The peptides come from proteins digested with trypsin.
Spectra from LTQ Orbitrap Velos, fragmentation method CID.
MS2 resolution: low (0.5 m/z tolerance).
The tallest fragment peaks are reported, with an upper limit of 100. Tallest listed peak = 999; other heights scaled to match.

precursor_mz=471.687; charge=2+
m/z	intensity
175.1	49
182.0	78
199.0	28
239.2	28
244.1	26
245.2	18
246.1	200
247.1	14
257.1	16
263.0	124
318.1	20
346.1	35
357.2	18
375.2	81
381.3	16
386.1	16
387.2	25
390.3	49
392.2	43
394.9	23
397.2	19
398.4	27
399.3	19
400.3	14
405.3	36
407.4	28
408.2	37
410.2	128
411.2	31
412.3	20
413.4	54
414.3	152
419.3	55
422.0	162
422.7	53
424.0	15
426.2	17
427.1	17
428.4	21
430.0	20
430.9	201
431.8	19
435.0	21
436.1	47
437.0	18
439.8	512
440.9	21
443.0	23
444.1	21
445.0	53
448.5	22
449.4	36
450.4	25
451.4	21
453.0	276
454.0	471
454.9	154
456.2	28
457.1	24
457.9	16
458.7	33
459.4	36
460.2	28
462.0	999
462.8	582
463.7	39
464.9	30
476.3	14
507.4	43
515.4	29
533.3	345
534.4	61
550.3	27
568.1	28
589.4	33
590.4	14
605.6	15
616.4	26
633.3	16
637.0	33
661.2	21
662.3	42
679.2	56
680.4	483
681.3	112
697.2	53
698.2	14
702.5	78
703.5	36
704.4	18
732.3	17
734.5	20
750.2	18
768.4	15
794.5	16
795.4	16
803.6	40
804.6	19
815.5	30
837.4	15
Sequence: DM[Oxidation]M[Oxidation]GTEAR
Reliability: confident
Mods: oxidation on M2 and oxidation on M3
Chemical formula: C34H59N11O16S2
Calculated monoisotopic mass: 941.3583 Da
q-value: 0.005
Residues the ladder does not order: G4-T5
Matched peaks: 175.1: y_1+, 246.1: y_2+, 375.2: y_3+, 533.3: y_5+, 680.4: y_6+, 414.3: y_7++, 263.0: b_2+, 410.2: b_3+, 697.2: b_6+, 662.3: y_6-H2O+, 679.2: b_6-H2O+, 411.2: b_3+ isotope, 534.4: y_5+ isotope, 681.3: y_6+ isotope, 698.2: b_6+ isotope